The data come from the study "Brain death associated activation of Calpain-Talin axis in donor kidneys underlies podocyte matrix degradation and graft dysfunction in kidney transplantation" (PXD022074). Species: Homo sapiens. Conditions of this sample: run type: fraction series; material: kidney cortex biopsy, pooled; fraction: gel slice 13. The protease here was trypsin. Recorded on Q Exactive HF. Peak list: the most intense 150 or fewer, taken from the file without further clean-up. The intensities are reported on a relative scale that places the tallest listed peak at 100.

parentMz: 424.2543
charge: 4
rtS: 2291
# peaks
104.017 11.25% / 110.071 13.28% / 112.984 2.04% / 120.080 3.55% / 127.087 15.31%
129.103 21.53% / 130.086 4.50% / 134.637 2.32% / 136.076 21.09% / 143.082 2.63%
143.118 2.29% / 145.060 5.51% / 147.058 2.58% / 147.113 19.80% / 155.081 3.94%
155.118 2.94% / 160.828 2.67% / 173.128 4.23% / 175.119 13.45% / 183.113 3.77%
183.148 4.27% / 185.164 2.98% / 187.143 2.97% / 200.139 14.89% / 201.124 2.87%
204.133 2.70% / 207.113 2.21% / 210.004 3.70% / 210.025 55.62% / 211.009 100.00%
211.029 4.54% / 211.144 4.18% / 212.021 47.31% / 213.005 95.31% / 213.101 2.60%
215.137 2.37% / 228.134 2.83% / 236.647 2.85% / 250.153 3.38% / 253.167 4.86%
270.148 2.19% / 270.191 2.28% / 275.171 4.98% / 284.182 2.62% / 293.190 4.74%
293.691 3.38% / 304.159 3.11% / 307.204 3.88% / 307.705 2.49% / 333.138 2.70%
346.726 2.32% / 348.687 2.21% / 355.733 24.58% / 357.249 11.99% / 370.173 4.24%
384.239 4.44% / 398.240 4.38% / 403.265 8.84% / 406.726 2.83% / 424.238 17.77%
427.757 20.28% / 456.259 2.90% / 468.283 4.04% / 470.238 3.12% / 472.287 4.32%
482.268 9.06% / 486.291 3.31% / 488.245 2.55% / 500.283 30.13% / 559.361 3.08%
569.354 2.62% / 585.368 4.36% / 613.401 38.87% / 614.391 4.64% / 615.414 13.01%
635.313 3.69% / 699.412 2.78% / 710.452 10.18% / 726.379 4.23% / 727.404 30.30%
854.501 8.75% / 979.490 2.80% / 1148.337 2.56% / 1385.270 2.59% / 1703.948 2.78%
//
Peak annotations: 147.113 -> y1 | 204.133 -> y2 | 275.171 -> y3 | 403.265 -> y4 | 613.401 -> y6 | 307.204 -> y6^2+ | 710.452 -> y7 | 355.733 -> y7^2+ | 384.239 -> y8^2+ | 854.501 -> y9 | 427.757 -> y9^2+ | 270.191 -> b2 | 500.283 -> b4 | 727.404 -> b6 | 129.103 -> y1-18 | 130.086 -> y1-17 | 253.167 -> b2-17 | 127.087 -> b2-17^2+ | 482.268 -> b4-18 | 472.287 -> a4 | 699.412 -> a6 | 307.705 -> y6^2+ M+1
Candidates, best first:
1. LRETLNISGPPLKAGK | high, 99%
PTMs: none
Chemical formula: C75H132N22O22
Precursor mass error: -0.3 ppm
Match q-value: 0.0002
Protein match: Cytosol aminopeptidase (LAP3, P28838)
Position in protein: 67-82
Taxon: Homo sapiens
Residues whose order the peaks leave open: L1-R2, E3-T4, L5-N6, P11-L12